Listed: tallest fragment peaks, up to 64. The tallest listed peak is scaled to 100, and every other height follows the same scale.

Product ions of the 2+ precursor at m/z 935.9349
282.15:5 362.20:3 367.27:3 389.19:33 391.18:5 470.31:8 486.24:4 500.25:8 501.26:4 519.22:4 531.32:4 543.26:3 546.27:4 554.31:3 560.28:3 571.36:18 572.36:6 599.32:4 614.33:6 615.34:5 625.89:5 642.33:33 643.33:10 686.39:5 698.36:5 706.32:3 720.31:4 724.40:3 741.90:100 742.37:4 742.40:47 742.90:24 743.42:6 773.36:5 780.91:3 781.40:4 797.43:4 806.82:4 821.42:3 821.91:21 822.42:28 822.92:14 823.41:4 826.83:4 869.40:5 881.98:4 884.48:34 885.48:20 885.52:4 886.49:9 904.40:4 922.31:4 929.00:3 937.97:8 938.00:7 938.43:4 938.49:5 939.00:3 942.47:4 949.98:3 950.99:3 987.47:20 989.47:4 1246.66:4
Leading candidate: DLC(cam)PGVMDVPTDTPTPR
Reliability: 99%
Close rivals: none close
Theoretical neutral mass: 1869.8601 Da; Mass error: -2.6 ppm; Backbone bonds with an ion: 10 of 16; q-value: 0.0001; Protein match: Kelch repeat-containing protein 1 (KEL1, P38853); Position in protein: 453-469; Taxon: Saccharomyces cerevisiae; Precursor neutral mass: 1869.855 Da
What each peak is: [(470.31, "y4"), (571.36, "y5"), (686.39, "y6"), (884.48, "y8"), (741.90, "y14²⁺"), (821.91, "y15²⁺"), (389.19, "b3"), (486.24, "b4"), (543.26, "b5"), (642.33, "b6"), (773.36, "b7"), (987.47, "b9"), (554.31, "y5-NH3"), (614.33, "a6"), (572.36, "y5 M+1"), (643.33, "b6 M+1"), (885.48, "y8 M+1")]

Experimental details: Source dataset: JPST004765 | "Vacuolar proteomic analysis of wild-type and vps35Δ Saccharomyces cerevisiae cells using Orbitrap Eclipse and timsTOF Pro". Material from Saccharomyces cerevisiae was analysed. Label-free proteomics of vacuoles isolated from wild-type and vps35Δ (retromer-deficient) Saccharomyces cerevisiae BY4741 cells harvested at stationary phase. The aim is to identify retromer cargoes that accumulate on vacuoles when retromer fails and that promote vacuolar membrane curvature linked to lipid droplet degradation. Conditions of this sample: strain: BY4741; material: isolated vacuoles; genotype: vps35 deletion; time: stationary phase. Proteins were cut into peptides with trypsin. Expect fragment mass errors of up to 0.5 m/z.